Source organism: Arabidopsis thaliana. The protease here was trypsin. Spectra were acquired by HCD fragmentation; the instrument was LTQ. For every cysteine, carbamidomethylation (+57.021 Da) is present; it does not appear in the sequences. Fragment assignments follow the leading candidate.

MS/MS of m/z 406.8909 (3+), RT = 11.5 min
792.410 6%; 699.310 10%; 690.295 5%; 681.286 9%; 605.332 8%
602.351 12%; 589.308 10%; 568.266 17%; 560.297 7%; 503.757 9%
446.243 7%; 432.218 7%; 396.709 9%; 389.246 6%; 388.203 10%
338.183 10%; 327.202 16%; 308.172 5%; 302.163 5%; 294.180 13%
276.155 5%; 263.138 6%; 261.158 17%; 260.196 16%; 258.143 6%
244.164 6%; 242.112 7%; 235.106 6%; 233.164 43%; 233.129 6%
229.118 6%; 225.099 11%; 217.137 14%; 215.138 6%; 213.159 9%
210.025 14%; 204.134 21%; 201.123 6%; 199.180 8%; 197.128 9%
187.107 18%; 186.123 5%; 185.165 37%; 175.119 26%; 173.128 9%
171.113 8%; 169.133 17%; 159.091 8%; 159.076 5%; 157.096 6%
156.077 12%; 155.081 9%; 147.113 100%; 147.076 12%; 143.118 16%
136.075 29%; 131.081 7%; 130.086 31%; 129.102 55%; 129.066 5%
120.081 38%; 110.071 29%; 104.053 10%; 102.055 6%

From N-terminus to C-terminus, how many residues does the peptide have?
The peptide has 11 residues.

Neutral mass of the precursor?
The calculation (m/z − 1.00728) × 3 returns 1217.651 Da.

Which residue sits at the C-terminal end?
Lysine (K)

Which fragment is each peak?
immonium H (110.07); y1-H2O (129.10); y1-NH3 (130.09); y1 (147.11); a2 (185.17); y2-H2O (186.12); y2-NH3 (187.11); y2 (204.13); b2 (213.16); int(HIG) (308.17); y7^2+ (396.71); y8^2+ (446.24); y9^2+ (503.76); y10^2+ (560.30); y7 (792.41)

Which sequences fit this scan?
{"VLDVSHNHIGK": "99%"}

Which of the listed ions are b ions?
b2.

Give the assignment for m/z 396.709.
The ion y7^2+ gives the peak at m/z 396.709; it corresponds to the last 7 residues (SHNHIGK), charge 2+.

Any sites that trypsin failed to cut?
No, none.